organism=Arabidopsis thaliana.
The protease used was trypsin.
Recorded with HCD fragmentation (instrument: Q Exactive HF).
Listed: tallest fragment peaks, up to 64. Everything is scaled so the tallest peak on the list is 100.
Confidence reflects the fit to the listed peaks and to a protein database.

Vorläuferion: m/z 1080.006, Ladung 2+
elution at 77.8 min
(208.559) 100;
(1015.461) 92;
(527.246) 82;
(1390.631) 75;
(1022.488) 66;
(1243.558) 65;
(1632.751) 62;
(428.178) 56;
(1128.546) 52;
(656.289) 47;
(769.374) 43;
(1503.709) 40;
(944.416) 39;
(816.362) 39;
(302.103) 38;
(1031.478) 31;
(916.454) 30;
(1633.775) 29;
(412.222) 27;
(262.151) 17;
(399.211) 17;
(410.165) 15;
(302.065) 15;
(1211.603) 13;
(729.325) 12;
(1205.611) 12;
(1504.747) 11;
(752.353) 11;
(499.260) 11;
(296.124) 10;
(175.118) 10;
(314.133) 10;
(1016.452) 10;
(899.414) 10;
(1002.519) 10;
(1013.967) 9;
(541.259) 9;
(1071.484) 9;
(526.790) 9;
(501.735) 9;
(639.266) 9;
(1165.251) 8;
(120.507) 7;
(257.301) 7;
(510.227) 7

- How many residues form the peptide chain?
  19 residues.

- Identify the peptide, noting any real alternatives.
  DPTNVELFDIAQSNSEHSR
How sure: very high

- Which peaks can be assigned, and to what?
  1015.461 [y9], 527.246 [b5], 1390.631 [y12], 1022.488 [y18^2], 1243.558 [y11], 1632.751 [y14], 428.178 [b4], 1128.546 [y10], 656.289 [b6], 769.374 [b7], 1503.709 [y13], 944.416 [y8], 816.362 [y7], 1031.478 [b9], 916.454 [b8], 412.222 [internal PTNV], 262.151 [y2], 399.211 [y3], 410.165 [b4-H2O], 729.325 [y6], 752.353 [y13^2], 296.124 [b3-H2O], 175.118 [y1], 314.133 [b3], 899.414 [b8-NH3], 1013.967 [y18-NH3^2], 541.259 [internal PTNVE], 1071.484 [prec-NH3^2], 639.266 [b6-NH3], 510.227 [b5-NH3]

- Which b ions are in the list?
  b3, b4, b5, b6, b7, b8 and b9.